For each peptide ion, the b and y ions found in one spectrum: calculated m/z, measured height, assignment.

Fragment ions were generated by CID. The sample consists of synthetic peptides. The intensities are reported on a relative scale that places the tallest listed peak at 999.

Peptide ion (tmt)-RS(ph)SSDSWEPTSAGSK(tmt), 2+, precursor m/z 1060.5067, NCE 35
[376.276,220] y1
[386.271,80] b1
[463.308,60] y2
[503.274,10] y8^2
[520.329,90] y3
[553.270,20] b2
[558.240,20] b7^2
[591.366,60] y4
[596.314,20] y9^2
[622.761,20] b8^2
[639.830,20] y10^2
[640.302,20] b3
[671.287,50] b9^2
[678.398,100] y5
[697.344,20] y11^2
[727.334,90] b4
[740.859,40] y12^2
[765.327,40] b11^2
[779.446,50] y6
[784.375,70] y13^2
[829.356,60] b13^2
[842.361,589] b5
[872.872,290] b14^2
[876.499,869] y7
[929.393,50] b6
[1005.541,310] y8
[1115.472,70] b7
[1191.621,80] y9
[1244.515,340] b8
[1278.653,999] y10
[1341.567,20] b9
[1393.680,50] y11
[1442.615,30] b10
[1480.712,70] y12
[1529.647,10] b11
[1567.744,80] y13
[1600.684,40] b12
[1657.706,30] b13
[1734.742,10] y14
[1744.738,60] b14

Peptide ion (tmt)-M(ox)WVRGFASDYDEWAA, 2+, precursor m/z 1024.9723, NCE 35
[377.206,21] b1
[563.285,21] b2
[591.241,21] y5
[648.324,431] b9^2
[662.353,32] b3
[729.856,53] b10^2
[754.304,105] y6
[787.369,999] b11^2
[818.454,63] b4
[836.873,21] y14^2
[851.890,452] b12^2
[869.331,21] y7
[875.476,21] b5
[944.930,789] b13^2
[956.363,32] y8
[980.448,662] b14^2
[1093.581,63] b7
[1180.614,32] b8
[1231.490,137] y11
[1295.640,168] b9
[1387.591,42] y12
[1458.704,21] b10
[1486.660,21] y13
[1573.731,32] b11
[1672.739,42] y14
[1702.773,42] b12

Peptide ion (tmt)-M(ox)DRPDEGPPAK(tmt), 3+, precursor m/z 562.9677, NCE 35
[430.710,999] b5^2
[495.232,500] b6^2
[544.366,250] y3
[598.335,500] y9^2
[641.418,250] y4
[698.440,500] y5
[827.482,749] y6

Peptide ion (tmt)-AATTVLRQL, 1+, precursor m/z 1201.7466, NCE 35
[372.244,90] b2
[416.262,30] y3
[473.292,180] b3
[529.346,40] y4
[574.340,460] b4
[628.414,60] y5
[673.408,769] b5
[729.462,70] y6
[786.492,729] b6
[830.509,60] y7
[901.547,90] y8
[942.593,999] b7
[1070.652,739] b8

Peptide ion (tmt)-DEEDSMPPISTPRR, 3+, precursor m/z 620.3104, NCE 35
[175.119,20] y1
[308.680,30] y5^2
[345.197,50] b1
[365.222,20] y6^2
[413.748,100] y7^2
[428.273,60] y3
[462.275,609] y8^2
[474.240,60] b2
[527.795,40] y9^2
[529.320,40] y4
[571.311,999] y10^2
[603.282,120] b3
[628.824,40] y11^2
[693.346,80] y12^2
[718.309,629] b4
[729.437,40] y6
[757.867,110] y13^2
[805.341,310] b5
[826.489,190] y7
[842.906,210] b13^2
[923.542,70] y8
[936.382,450] b6

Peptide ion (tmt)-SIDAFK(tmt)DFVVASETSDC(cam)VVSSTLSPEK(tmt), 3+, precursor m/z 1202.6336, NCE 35
[376.276,70] y1
[430.286,20] b2
[505.318,20] y2
[545.313,140] b3
[560.842,20] b6^2
[602.371,460] y3
[616.350,10] b4
[618.355,160] b7^2
[689.403,330] y4
[691.890,80] b8^2
[741.424,150] b9^2
[763.419,30] b5
[790.958,140] b10^2
[802.487,120] y5
[826.477,120] b11^2
[869.940,50] y14^2
[903.535,150] y6
[934.461,140] y15^2
[985.038,130] b14^2
[990.567,190] y7
[1028.554,100] b15^2
[1063.030,20] y18^2
[1077.599,400] y8
[1086.067,330] b16^2
[1112.564,40] y19^2
[1120.677,140] b6
[1166.083,330] b17^2
[1176.667,280] y9
[1215.617,220] b18^2
[1235.704,80] b7
[1265.151,869] b19^2
[1275.736,40] y10
[1308.667,240] b20^2
[1352.183,130] b21^2
[1382.772,20] b8
[1402.707,190] b22^2
[1422.241,20] y22^2
[1435.766,170] y11
[1459.249,559] b23^2
[1481.840,100] b9
[1495.775,30] y23^2
[1502.765,999] b24^2
[1531.294,260] y24^2
[1550.793,80] y12
[1580.909,100] b10
[1588.807,30] y25^2
[1615.813,140] b26^2
[1637.825,60] y13
[1645.349,20] y26^2
[1651.946,50] b11
[1738.873,100] y14
[1868.021,60] b13
[1954.948,20] y16
[1969.068,10] b14

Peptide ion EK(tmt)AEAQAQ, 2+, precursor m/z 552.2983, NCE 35
[218.114,120] y2
[344.197,40] b4^2
[346.172,70] y3
[379.716,80] b5^2
[417.209,150] y4
[443.745,130] b6^2
[479.264,999] b7^2
[487.308,260] b2
[487.777,230] y7^2
[546.252,470] y5
[558.345,80] b3
[617.289,80] y6
[687.387,220] b4
[758.425,230] b5
[886.483,350] b6
[957.520,310] b7
[974.547,10] y7

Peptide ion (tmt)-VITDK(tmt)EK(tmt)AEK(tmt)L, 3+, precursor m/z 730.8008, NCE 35
[329.239,80] b1
[442.323,50] b2
[489.360,110] y2
[508.331,30] b5^2
[523.852,120] y5^2
[543.370,40] b3
[572.853,80] b6^2
[588.374,10] y6^2
[618.402,60] y3
[658.397,390] b4
[689.440,150] y4
[751.482,90] b7^2
[767.003,999] y7^2
[787.000,60] b8^2
[824.516,60] y8^2
[851.521,110] b9^2
[875.040,200] y9^2
[931.582,410] y10^2
[1015.655,40] b5
[1030.150,60] b10^2
[1046.697,40] y5
[1144.698,40] b6
[1175.740,10] y6

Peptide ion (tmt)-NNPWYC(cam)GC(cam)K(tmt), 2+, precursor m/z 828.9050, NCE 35
[344.213,230] b1
[376.276,110] y1
[377.183,30] y4^2
[458.256,539] b2
[536.306,70] y2
[551.754,10] y6^2
[555.309,90] b3
[593.328,290] y3
[600.281,70] y7^2
[657.302,30] y8^2
[741.388,240] b4
[753.359,460] y4
[904.451,240] b5
[916.422,480] y5
[1064.482,120] b6
[1102.501,140] y6
[1121.504,50] b7
[1199.554,999] y7
[1281.534,80] b8
[1313.597,260] y8

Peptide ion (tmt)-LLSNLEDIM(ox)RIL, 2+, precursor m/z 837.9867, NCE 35
[245.186,10] y2
[343.254,50] b1
[456.338,70] b2
[543.370,30] b3
[610.321,10] y10^2
[657.413,130] b4
[661.407,220] y5
[666.863,30] y11^2
[715.897,490] b10^2
[770.497,80] b5
[772.439,999] b11^2
[776.433,110] y6
[899.540,80] b6
[905.476,30] y7
[1014.567,390] b7
[1018.560,20] y8
[1127.651,50] b8
[1132.603,30] y9
[1219.635,60] y10
[1274.686,20] b9
[1332.719,50] y11

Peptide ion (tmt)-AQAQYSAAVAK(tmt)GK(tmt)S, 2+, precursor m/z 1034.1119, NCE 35
[301.207,100] b1
[429.266,380] b2
[500.303,220] b3
[520.329,10] y3
[559.869,10] y7^2
[628.362,559] b4
[638.903,80] y9^2
[720.435,100] y10^2
[774.451,40] b11^2
[784.464,210] y11^2
[791.425,390] b5
[802.962,10] b12^2
[819.983,30] y12^2
[877.587,30] y4
[878.457,300] b6
[884.012,60] y13^2
[948.624,789] y5
[949.494,999] b7
[981.591,350] b13^2
[1047.693,260] y6
[1118.730,330] y7
[1119.600,709] b9
[1189.767,210] y8
[1190.637,340] b10
[1276.799,390] y9
[1439.862,160] y10
[1567.921,60] y11
[1638.958,60] y12
[1767.016,30] y13